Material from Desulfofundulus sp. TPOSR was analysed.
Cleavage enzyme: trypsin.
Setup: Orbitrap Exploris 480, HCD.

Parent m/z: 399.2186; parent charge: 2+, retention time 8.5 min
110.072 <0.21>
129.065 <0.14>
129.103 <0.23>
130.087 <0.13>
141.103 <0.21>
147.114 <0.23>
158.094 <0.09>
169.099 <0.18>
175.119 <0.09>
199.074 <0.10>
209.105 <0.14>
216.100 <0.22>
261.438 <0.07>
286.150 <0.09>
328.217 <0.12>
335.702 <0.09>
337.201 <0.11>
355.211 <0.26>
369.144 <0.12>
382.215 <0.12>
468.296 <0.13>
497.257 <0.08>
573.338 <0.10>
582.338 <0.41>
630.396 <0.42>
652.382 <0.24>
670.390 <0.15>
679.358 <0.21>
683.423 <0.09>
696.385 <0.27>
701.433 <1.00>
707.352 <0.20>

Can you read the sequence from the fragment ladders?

The 2+ precursor at m/z 399.2186 corresponds to a neutral mass of 796.423 Da.

y series, reading in from the C-terminus, initial value water plus a proton (19.018):
y1 147.114: +128.096 = K
y3 355.211: +208.097 = a gap that could be A + H
y4 468.296: +113.085 = L/I
y5 582.338: +114.042 = N
y6 696.385: +114.047 = N
Taking the last y ion from MH+ leaves 101.04 = T

Result: TNNL<gap 208.097>K, incomplete where a mass is shown. Leu and Ile weigh the same, so both are written L.

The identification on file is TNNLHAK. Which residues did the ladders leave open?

208.097 = HA (calculated 208.096)
Peptide mass: 796.419 Da (calculated).

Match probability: 99%
Assigned peaks: [(110.07, "immonium H"), (129.10, "y1-H2O"), (130.09, "y1-NH3"), (147.11, "y1"), (199.07, "b2-NH3"), (216.10, "b2"), (337.20, "y3-H2O"), (355.21, "y3"), (468.30, "y4"), (582.34, "y5"), (679.36, "y6-NH3"), (696.39, "y6")]